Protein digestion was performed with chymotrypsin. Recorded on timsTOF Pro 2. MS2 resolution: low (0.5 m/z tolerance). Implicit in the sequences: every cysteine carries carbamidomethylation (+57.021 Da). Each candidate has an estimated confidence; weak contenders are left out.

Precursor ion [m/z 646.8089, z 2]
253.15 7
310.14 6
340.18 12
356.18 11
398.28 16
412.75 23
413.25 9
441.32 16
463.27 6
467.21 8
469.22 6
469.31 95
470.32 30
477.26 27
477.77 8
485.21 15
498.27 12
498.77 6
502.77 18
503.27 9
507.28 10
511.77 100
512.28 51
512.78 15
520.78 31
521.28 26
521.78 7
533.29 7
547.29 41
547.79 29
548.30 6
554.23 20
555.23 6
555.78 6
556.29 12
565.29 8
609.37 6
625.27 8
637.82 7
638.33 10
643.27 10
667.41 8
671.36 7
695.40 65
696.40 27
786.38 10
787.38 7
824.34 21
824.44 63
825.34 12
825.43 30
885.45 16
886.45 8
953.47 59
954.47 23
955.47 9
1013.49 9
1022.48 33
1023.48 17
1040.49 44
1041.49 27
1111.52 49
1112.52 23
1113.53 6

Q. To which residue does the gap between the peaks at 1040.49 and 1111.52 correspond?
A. Spacing 71.03 -> alanine (A), residue mass 71.04.

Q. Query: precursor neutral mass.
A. Subtract 1.00728 from the m/z and multiply the result by 2: 1291.603 Da.

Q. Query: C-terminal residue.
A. Y, that is, tyrosine.

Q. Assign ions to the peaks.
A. 340.18 is y3; 824.34 is y7; 398.28 is b4; 469.31 is b5; 695.40 is b7; 953.47 is b9; 477.26 is b9++; 1040.49 is b10; 520.78 is b10++; 1111.52 is b11; 556.29 is b11++; 310.14 is b3-NH3; 1022.48 is b10-H2O; 441.32 is a5; 667.41 is a7; 637.82 is precursor-H2O++; 470.32 is b5 isotope; 696.40 is b7 isotope; 954.47 is b9 isotope; 1041.49 is b10 isotope; 1112.52 is b11 isotope

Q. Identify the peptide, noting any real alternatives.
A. RLGAAPEEESAY [99%]

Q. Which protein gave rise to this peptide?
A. NSFL1 cofactor p47 (NSFL1C, Q9UNZ2), residues 156 to 167.

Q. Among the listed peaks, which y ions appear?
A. y3 and y7.